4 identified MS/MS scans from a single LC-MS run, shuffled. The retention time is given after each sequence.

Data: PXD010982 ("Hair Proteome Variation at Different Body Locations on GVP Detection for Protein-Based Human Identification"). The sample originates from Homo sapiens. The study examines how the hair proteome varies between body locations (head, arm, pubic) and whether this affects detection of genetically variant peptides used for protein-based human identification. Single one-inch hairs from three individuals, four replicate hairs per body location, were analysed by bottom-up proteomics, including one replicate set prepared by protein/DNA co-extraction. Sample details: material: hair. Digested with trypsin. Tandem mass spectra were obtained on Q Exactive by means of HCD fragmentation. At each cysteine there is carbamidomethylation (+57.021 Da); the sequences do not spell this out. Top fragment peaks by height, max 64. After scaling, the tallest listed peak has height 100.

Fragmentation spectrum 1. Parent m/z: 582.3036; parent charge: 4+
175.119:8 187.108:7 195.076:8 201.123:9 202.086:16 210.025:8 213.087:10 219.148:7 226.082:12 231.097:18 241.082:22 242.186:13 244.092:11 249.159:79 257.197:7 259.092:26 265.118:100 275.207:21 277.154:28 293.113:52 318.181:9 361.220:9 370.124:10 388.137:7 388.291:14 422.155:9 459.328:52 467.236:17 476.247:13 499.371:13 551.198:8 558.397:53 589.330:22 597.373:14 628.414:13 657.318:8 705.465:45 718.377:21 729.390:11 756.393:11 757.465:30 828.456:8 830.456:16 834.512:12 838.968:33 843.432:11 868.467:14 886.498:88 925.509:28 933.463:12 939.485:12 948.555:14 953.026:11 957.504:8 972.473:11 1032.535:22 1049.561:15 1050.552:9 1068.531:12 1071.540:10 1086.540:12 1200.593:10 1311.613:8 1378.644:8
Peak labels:
y2+: 275.207
y3+: 388.291
y4+: 459.328
y5+: 558.397
y6+: 705.465
y7+: 834.512
y8+: 948.555
y15++: 838.968
y17++: 953.026
b2+: 293.113
b3+: 422.155
b4+: 551.198
b12+: 1378.644
y2-H2O+: 257.197
y15-NH3++: 830.456
a2+: 265.118
FVA internal: 318.181
EEE-H2O internal: 370.124
EEE internal: 388.137
Peptide call: YEEEVSLRATAENEFVALKK (prob. 99%)
Likely also present: VRLVEVGGDVQLDSVR (3+, m/z 580.99): y1+ 175.119, y3+ 361.220, y4+ 476.247, y5+ 589.330, b5+ 597.373, b9+ 925.509
Recorded at 84.7 min

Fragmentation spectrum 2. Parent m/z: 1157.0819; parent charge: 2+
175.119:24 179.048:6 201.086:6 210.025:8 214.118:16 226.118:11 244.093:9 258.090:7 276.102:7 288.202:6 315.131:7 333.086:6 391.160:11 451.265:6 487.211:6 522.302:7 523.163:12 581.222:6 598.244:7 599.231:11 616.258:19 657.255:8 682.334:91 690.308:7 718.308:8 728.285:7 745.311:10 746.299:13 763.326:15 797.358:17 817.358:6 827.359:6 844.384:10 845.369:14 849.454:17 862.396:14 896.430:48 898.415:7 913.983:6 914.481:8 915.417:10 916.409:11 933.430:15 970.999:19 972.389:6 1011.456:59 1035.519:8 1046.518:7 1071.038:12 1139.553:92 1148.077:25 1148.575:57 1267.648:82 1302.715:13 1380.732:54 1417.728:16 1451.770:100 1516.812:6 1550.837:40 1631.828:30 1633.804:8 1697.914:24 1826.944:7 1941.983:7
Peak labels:
y1+: 175.119
y2+: 288.202
y3+: 451.265
y4+: 522.302
y5+: 682.334
y6+: 797.358
y7+: 896.430
y8+: 1011.456
y9+: 1139.553
y10+: 1267.648
y11+: 1380.732
y12+: 1451.770
y13+: 1550.837
y14+: 1697.914
y14++: 849.454
y15+: 1826.944
y15++: 913.983
y16++: 970.999
y17++: 1035.519
y18++: 1071.038
b5+: 487.211
b6+: 616.258
b7+: 763.326
b8+: 862.396
b9+: 933.430
b10+: 1046.518
b12+: 1302.715
b13+: 1417.728
b14+: 1516.812
b15+: 1631.828
b3-H2O+: 226.118
b6-H2O+: 598.244
b6-NH3+: 599.231
b7-H2O+: 745.311
b7-NH3+: 746.299
b8-H2O+: 844.384
b8-NH3+: 845.369
b9-H2O+: 915.417
b9-NH3+: 916.409
p-H2O++: 1148.077
p-NH3++: 1148.575
AE internal: 201.086
EN internal: 244.093
AEN internal: 315.131
NEF internal: 391.160
y15++ isotope: 914.481
Peptide call: ATAENEFVALKKDVDCAYLR (prob. 99%)
Recorded at 85.5 min

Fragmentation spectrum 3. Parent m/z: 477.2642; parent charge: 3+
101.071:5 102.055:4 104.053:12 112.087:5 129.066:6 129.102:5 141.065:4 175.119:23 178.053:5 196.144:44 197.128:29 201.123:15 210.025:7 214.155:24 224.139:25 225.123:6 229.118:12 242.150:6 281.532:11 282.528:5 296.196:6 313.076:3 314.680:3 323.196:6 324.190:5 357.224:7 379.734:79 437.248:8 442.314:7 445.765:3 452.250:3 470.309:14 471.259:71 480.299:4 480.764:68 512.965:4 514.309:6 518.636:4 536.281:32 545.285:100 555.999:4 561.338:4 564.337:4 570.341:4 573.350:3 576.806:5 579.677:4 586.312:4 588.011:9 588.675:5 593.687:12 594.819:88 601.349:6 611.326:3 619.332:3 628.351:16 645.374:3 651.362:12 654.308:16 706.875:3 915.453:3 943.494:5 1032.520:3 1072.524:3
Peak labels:
y1+: 175.119
y5+: 645.374
y5++: 323.196
y6++: 379.734
y7++: 437.248
y8++: 480.764
y9++: 545.285
y10++: 594.819
y11++: 651.362
b2+: 242.150
y4-NH3+: 514.309
y5-NH3+: 628.351
y5-NH3++: 314.680
y8-NH3+: 943.494
y9-H2O++: 536.281
y10-NH3++: 586.312
b2-H2O+: 224.139
b2-NH3+: 225.123
b3-NH3+: 324.190
b4-H2O+: 452.250
b6-H2O+: 654.308
b11-H2O++: 619.332
a1+: 101.071
a2+: 214.155
p-H2O+++: 471.259
SL internal: 201.123
VE internal: 229.118
SLR internal: 357.224
E immonium: 102.055
R-NH3 immonium: 112.087
Peptide call: QLVESDINSLRR (prob. 99%)
Recorded at 55.7 min

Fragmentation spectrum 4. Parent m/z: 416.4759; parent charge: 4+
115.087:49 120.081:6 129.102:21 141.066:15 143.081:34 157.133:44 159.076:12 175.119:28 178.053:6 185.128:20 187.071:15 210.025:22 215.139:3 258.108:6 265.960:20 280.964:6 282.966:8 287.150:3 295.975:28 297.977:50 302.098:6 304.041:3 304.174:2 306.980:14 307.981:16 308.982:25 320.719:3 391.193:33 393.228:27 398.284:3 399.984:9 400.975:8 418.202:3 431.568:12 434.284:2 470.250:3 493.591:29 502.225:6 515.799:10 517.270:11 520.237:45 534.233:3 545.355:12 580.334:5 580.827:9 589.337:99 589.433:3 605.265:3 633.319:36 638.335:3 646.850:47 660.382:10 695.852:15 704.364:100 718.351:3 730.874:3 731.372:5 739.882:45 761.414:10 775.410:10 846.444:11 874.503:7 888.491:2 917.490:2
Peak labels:
y1+: 175.119
y3+: 391.193
y4+: 520.237
y5+: 633.319
y6+: 761.414
y7+: 874.503
y8++: 515.799
y9++: 589.337
y9+++: 393.228
y10++: 646.850
y10+++: 431.568
y11++: 704.364
y12++: 739.882
y12+++: 493.591
y13+++: 517.270
b2+: 185.128
y4-H2O+: 502.225
y9-H2O++: 580.334
y9-NH3++: 580.827
y10-NH3++: 638.335
y11-NH3++: 695.852
y12-H2O++: 730.874
y12-NH3++: 731.372
a2+: 157.133
AA-CO internal: 115.087
AA internal: 143.081
AD-CO internal: 159.076
AD internal: 187.071
AAD internal: 258.108
ADD internal: 302.098
FR internal: 304.174
RIK internal: 398.284
DDFR internal: 534.233
FRIK internal: 545.355
F immonium: 120.081
Peptide call: LAADDFRIKLESER (prob. 99%)
Recorded at 76.3 min